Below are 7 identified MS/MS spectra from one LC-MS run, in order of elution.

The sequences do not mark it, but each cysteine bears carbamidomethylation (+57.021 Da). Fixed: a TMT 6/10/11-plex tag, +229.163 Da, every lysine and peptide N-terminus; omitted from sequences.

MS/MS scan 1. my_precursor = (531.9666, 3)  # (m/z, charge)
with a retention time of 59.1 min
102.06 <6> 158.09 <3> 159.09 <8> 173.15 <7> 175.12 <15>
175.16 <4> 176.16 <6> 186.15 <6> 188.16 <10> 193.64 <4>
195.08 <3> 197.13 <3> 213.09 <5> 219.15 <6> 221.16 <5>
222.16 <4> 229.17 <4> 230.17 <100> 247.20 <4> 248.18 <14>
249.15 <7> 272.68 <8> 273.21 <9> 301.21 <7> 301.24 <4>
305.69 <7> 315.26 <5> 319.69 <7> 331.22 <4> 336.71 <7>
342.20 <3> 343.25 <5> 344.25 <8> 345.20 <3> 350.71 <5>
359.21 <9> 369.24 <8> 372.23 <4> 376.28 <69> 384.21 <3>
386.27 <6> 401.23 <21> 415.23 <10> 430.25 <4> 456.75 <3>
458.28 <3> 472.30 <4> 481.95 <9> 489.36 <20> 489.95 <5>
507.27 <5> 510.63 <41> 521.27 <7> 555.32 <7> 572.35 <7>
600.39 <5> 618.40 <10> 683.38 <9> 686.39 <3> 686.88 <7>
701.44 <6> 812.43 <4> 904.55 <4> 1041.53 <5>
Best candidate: RWQEM[+15.9949]EIK
Confidence in the match: 0.99
Competing matches: none
Formula: C65[13C]8H118N16[15N]2O19S; Residues the ladder does not order: none
Interpreted peaks: y1 at 376.28, y2 at 489.36, y3 at 618.40, b1 at 386.27, b1++ at 193.64, b2 at 572.35, b3++ at 350.71, b4++ at 415.23, y3-H2O at 600.39, y4-CH4SO at 701.44, b2-NH3 at 555.32, b3-NH3 at 683.38, b3-NH3++ at 342.20, b4-NH3 at 812.43, b6-CH4SO at 1041.53, precursor-CH4SO+++ at 510.63, imm. E at 102.06, imm. W at 159.09, cleaved tag at 230.17

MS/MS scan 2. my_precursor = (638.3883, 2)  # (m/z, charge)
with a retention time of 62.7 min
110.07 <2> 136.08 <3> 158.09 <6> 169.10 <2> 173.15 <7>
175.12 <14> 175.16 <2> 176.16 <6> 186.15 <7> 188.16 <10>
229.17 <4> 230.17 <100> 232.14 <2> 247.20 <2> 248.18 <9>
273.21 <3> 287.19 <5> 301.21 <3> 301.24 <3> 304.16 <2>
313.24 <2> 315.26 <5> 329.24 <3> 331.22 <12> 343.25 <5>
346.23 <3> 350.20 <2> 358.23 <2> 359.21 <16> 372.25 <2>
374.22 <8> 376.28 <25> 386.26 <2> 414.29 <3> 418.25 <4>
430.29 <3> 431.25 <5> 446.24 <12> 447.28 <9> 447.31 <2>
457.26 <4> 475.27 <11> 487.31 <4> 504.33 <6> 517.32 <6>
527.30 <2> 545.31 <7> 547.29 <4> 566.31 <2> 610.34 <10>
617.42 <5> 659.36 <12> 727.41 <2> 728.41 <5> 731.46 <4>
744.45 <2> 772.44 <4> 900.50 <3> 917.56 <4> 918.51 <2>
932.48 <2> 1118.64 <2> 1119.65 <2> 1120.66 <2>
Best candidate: ESVNLQK
Confidence in the match: 0.99
Competing matches: none
Formula: C50[13C]8H100N12[15N]2O17; Residues the ladder does not order: none
Interpreted peaks: y1 at 376.28, y2 at 504.33, y3 at 617.42, y4 at 731.46, y6 at 917.56, b1 at 359.21, b2 at 446.24, b3 at 545.31, b4 at 659.36, b5 at 772.44, b6 at 900.50, y2-NH3 at 487.31, b3-H2O at 527.30, a1 at 331.22, a2 at 418.25, a3 at 517.32, a5 at 744.45, cleaved tag at 230.17

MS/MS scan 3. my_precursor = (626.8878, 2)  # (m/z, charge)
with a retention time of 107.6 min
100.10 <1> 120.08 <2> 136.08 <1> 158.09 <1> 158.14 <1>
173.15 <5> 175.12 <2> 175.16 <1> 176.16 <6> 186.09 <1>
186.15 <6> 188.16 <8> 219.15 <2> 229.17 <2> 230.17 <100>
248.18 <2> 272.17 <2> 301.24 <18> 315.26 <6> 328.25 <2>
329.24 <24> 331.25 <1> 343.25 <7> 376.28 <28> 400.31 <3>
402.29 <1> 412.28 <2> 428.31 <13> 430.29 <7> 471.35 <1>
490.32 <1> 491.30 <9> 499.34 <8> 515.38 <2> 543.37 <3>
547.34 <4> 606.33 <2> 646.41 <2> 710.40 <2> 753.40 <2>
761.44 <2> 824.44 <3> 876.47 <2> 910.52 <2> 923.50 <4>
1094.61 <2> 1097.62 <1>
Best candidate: LSLYGNK
Confidence in the match: 0.99
Competing matches: none
Formula: C52[13C]8H99N11[15N]2O15; Residues the ladder does not order: none
Interpreted peaks: y1 at 376.28, y2 at 490.32, y3 at 547.34, y4 at 710.40, y6 at 910.52, b1 at 343.25, b2 at 430.29, b3 at 543.37, b2-H2O at 412.28, a1 at 315.26, a2 at 402.29, a3 at 515.38, imm. Y at 136.08, cleaved tag at 230.17
Another precursor seems to contribute: VVAFDDK [z=2] - b2 at 428.31, y2 at 491.30, b3 at 499.34, y3 at 606.33, b4 at 646.41, y4 at 753.40, b5 at 761.44, y5 at 824.44, b6 at 876.47, y6 at 923.50

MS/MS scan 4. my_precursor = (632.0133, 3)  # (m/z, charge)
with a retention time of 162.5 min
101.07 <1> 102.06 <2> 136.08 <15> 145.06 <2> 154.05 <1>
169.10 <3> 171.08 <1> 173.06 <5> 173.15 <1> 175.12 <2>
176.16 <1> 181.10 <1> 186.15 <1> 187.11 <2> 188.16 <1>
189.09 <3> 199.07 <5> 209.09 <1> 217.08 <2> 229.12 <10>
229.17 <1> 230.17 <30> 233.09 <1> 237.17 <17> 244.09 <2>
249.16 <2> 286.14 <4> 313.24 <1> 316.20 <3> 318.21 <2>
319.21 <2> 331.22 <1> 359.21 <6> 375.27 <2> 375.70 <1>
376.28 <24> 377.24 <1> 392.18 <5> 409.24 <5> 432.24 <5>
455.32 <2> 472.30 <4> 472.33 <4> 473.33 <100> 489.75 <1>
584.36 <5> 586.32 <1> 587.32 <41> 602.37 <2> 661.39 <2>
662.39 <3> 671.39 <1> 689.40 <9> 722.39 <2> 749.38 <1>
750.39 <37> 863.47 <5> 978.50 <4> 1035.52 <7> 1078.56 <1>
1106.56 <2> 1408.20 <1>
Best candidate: ELDYLDGAVSEPK
Confidence in the match: 0.99
Competing matches: none
Formula: C79[13C]8H138N16[15N]2O28; Residues the ladder does not order: none
Interpreted peaks: y1 at 376.28, y2 at 473.33, y2++ at 237.17, y3 at 602.37, y4 at 689.40, b1 at 359.21, b2 at 472.30, b3 at 587.32, b4 at 750.39, b5 at 863.47, b6 at 978.50, b7 at 1035.52, b8 at 1106.56, y2-H2O at 455.32, y3-H2O at 584.36, y4-H2O at 671.39, a1 at 331.22, a4 at 722.39, a8 at 1078.56, int. DG-CO at 145.06, int. VS-H2O at 169.10, int. DG at 173.06, int. VS at 187.11, int. SE-CO at 189.09, int. SE-H2O at 199.07, int. SE at 217.08, int. LD at 229.12, int. DGA at 244.09, int. LDG at 286.14, int. LDY at 392.18, imm. E at 102.06, imm. Y at 136.08, cleaved tag at 230.17

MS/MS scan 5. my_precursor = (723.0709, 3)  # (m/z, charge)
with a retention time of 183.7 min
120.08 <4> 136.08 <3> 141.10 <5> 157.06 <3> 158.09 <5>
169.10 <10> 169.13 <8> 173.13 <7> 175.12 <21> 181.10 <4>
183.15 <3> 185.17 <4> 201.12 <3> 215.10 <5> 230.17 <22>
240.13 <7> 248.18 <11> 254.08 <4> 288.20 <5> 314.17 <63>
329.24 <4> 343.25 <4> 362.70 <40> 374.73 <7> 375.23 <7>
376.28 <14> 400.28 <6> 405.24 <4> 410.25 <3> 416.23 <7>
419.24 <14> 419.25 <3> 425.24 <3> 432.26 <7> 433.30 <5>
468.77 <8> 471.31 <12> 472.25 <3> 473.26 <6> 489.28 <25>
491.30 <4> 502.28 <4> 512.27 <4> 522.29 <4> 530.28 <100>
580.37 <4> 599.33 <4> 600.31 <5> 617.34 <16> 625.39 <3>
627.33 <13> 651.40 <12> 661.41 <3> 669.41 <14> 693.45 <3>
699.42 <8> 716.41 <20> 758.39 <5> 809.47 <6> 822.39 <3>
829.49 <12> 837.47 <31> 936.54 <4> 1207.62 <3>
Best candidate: ADGGPPLVDSSILVQGGSLR
Confidence in the match: 0.99
Competing matches: none
Formula: C91[13C]4H160N25[15N]O31; Residues the ladder does not order: A1-D2, P6-L7, D9-I12
Interpreted peaks: y1 at 175.12, y2 at 288.20, y3 at 375.23, y4 at 432.26, y5 at 489.28, y6 at 617.34, y7 at 716.41, y8 at 829.49, b2 at 416.23, b3 at 473.26, b4 at 530.28, b5 at 627.33, b7 at 837.47, b8 at 936.54, y1-NH3 at 158.09, y5-NH3 at 472.25, y6-H2O at 599.33, y6-NH3 at 600.31, b4-H2O at 512.27, b11-H2O at 1207.62, a4 at 502.28, a7 at 809.47, int. SI-CO at 173.13, int. SI at 201.12, int. VD at 215.10, int. PLVD at 425.24, int. PPLVD at 522.29, cleaved tag at 230.17

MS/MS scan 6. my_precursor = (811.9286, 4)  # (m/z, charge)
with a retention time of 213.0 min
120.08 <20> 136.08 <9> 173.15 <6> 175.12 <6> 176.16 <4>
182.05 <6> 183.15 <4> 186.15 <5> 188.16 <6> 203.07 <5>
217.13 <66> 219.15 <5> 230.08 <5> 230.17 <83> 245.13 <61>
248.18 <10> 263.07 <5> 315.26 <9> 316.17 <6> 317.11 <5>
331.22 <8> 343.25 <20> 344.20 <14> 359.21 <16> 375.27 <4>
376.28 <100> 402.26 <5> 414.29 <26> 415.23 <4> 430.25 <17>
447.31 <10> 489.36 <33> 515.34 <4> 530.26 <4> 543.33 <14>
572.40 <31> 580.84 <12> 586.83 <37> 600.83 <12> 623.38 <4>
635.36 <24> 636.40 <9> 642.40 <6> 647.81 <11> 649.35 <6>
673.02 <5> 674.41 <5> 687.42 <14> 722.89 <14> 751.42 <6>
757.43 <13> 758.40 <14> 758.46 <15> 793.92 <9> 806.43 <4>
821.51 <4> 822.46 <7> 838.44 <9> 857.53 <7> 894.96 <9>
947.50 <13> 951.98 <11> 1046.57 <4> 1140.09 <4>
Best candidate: IAPYSGEVM[+15.9949]APFAASDNLPFVADM[+15.9949]LK
Confidence in the match: 0.90
Competing matches: none
Formula: C142[13C]8H232N30[15N]2O43S2; Residues the ladder does not order: P3-Y4, S5-E7, M9-V21
Interpreted peaks: y1 at 376.28, y2 at 489.36, y3 at 636.40, y4 at 751.42, y5 at 822.46, b1 at 343.25, b2 at 414.29, b4 at 674.41, b7 at 947.50, b8 at 1046.57, y3-CH4SO at 572.40, y4-CH4SO at 687.42, y5-CH4SO at 758.46, y6-CH4SO at 857.53, a1 at 315.26, int. APF at 316.17, int. SDN at 317.11, int. PFV at 344.20, int. PFVA at 415.23, int. PFVAD at 530.26, imm. F at 120.08, imm. Y at 136.08, cleaved tag at 230.17

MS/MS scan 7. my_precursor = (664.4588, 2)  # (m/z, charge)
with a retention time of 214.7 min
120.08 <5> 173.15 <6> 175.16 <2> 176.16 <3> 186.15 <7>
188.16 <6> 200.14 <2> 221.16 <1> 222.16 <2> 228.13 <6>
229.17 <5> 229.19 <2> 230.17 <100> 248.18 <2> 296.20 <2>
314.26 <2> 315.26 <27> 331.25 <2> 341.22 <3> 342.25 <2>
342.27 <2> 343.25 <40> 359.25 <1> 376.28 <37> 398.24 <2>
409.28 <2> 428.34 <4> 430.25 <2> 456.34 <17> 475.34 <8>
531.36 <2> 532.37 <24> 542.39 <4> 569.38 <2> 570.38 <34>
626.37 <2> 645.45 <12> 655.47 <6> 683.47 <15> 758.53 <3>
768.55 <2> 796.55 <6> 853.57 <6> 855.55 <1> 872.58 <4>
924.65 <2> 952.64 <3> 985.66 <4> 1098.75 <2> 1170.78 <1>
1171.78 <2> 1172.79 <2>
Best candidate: LLNLLGVK
Confidence in the match: 0.99
Competing matches: none
Formula: C57[13C]8H116N12[15N]2O14; Residues the ladder does not order: none
Interpreted peaks: y1 at 376.28, y2 at 475.34, y3 at 532.37, y4 at 645.45, y5 at 758.53, y6 at 872.58, y7 at 985.66, b1 at 343.25, b2 at 456.34, b3 at 570.38, b4 at 683.47, b5 at 796.55, b6 at 853.57, b7 at 952.64, y1-NH3 at 359.25, y6-NH3 at 855.55, a1 at 315.26, a2 at 428.34, a3 at 542.39, a4 at 655.47, a5 at 768.55, a7 at 924.65, int. LN-CO at 200.14, int. LN at 228.13, int. LNL at 341.22, int. NLLG at 398.24, cleaved tag at 230.17

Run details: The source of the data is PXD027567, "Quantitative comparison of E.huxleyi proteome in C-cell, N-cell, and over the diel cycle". Organism(s): Emiliania huxleyi. Digest: trypsin. MS instrument: Q Exactive HF | fragmentation: HCD.